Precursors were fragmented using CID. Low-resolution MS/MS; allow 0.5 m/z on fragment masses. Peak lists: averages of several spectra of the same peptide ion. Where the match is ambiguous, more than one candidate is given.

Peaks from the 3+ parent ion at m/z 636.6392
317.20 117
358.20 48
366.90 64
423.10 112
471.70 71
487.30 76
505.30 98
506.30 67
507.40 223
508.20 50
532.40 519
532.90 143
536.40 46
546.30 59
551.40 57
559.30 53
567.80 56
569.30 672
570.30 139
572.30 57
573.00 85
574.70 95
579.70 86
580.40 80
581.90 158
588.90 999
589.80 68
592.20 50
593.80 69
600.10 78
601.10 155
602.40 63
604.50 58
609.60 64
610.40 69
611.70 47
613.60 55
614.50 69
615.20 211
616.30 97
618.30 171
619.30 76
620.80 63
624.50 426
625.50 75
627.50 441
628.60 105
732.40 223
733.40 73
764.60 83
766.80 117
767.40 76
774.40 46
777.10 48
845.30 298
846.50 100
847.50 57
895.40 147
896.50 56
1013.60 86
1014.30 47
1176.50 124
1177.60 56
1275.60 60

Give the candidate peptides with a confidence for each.
#1 DC(+57.02)AHTFLPAYVPIM(+15.99)EK: very strong

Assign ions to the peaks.
y3 at 423.10 | y5++ at 317.20 | y6 at 732.40 | y7 at 895.40 | y9++ at 532.40 | b7 at 845.30 | b8++ at 471.70 | b9++ at 507.40 | b11 at 1275.60 | y5-H2O at 615.20 | b10-H2O++ or y10-H2O++ at 579.70 | y10++ or b10++ at 588.90 | b10 or y10 at 1176.50 | y5-H2O iso1 at 616.30 | y6 iso1 at 733.40 | y7 iso1 at 896.50

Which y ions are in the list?
y3, y5, y6, y7 and y9.

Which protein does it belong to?
Probable oxygen-dependent coproporphyrinogen-III oxidase (hem13, Q9UTE2), residues 216 to 231.

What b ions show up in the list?
b7, b8, b9 and b11.

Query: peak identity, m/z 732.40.
The ion at m/z 732.40 is y6, corresponding to the last 6 residues (VPIMEK), charge 1+.